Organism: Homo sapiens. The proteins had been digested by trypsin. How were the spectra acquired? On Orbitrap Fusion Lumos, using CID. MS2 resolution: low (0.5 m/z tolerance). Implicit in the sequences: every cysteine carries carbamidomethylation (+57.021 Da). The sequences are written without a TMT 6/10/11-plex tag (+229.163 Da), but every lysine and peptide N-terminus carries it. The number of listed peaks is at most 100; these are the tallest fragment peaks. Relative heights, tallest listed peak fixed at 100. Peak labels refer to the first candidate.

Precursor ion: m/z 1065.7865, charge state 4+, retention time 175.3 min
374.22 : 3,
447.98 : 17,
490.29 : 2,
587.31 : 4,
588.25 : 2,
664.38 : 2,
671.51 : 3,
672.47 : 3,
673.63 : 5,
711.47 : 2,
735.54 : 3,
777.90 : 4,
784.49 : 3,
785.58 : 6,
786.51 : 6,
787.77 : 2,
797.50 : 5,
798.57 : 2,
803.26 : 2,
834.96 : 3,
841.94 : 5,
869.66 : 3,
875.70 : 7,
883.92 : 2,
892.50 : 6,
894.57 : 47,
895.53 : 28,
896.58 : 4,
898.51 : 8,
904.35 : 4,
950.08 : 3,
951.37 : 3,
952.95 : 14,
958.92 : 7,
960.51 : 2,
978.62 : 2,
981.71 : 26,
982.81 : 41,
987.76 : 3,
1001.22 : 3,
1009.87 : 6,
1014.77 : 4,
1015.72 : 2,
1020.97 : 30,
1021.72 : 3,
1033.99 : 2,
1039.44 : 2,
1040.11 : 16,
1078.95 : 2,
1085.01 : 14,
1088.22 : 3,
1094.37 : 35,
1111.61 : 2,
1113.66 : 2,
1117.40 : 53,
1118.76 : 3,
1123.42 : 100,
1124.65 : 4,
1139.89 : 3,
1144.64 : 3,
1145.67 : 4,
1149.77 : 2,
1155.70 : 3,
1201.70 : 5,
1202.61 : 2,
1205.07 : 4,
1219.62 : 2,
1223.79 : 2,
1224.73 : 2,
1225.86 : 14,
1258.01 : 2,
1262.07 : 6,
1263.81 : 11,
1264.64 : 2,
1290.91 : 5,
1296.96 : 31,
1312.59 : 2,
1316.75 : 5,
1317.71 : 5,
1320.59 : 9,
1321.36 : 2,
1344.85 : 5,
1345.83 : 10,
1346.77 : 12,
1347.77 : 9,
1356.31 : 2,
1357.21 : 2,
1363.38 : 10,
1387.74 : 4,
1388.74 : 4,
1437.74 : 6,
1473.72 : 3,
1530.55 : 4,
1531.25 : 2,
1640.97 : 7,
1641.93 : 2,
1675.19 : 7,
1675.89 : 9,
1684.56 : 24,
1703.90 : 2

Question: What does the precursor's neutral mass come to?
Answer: Neutral mass = 4 × (m/z − 1.00728) = 4259.117 Da.

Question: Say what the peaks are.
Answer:
y3 +AQR	374.22
y5 +NV	587.31
y7 +PL	797.50
y8 +P	894.57
y8(2+)	447.98
y9 +S	981.71
y10 +Y	1144.64
y11 +G	1201.70
y12 +D	1316.75
y13 +A	1387.74
y23(2+)	1296.96
b5	735.54
b25(3+)	1020.97
b22-H2O(2+)	1346.77
y5 13C	588.25
y7 13C	798.57
y8 13C	895.53
y11 13C	1202.61
y12 13C	1317.71
y13 13C	1388.74

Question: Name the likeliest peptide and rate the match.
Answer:
1. ALIHAPPQRPQDDYSVLFEDTSYADGYSPPLNVAQR [99%]

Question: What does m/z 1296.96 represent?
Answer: That's y23(2+) at m/z 1296.96, in other words the last 23 residues (YSVLFEDTSYADGYSPPLNVAQR), charge 2+.

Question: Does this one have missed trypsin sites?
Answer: Zero missed sites.